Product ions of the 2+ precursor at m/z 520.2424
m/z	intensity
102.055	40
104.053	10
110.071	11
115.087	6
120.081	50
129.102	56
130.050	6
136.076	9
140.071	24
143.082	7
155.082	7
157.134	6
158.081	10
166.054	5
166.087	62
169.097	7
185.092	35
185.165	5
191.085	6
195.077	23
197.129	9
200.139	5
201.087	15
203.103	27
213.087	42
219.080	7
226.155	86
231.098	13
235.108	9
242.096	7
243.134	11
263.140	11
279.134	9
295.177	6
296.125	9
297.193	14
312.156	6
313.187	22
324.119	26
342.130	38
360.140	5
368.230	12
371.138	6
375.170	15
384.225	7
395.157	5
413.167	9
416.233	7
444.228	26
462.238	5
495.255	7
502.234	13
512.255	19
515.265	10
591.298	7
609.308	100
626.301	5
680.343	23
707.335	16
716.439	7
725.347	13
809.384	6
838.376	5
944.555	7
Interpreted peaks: 166.087 [y1+] | 512.255 [y4+] | 609.308 [y5+] | 680.343 [y6+] | 809.384 [y7+] | 231.098 [b2+] | 360.140 [b3+] | 591.298 [y5-H2O+] | 213.087 [b2-H2O+] | 342.130 [b3-H2O+] | 413.167 [b4-H2O+] | 725.347 [b7-H2O+] | 102.055 [a1+] | 203.103 [a2+] | 169.097 [AP internal] | 191.085 [SM-CO internal] | 201.087 [EA internal] | 219.080 [SM internal] | 226.155 [PK internal] | 295.177 [PKS-H2O internal] | 297.193 [APK internal] | 313.187 [PKS internal] | 384.225 [APKS internal] | 444.228 [PKSM internal] | 104.053 [imm M] | 120.081 [imm F]
Proposed peptides: {"ETEAPKSMF": "99%"}
PTMs: none; Monoisotopic mass: 1038.4692 Da; Precursor error: +1.0 ppm; Bond coverage: 5 of 8; Protein match: ATP synthase F(0) complex subunit B1, mitochondrial (asb-1, Q20053); Order not shown by the fragments: E1-T2, K6-M8

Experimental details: Sample species: Caenorhabditis elegans. Sample conditions: strain: syp-4::ha(ie29); gfp::cosa-1(meIs8); genotype: HA-tagged SYP-4, GFP-tagged COSA-1; material: meiotic nuclei from germline; time: young adult (48 hours after L1); medium: peptone-enriched nematode growth medium with E. coli OP50; treatment: bait: anti-HA antibody (SYP-4::HA); extract: anti-HA immunoprecipitation, in-gel digestion. Cleavage enzyme: chymotrypsin.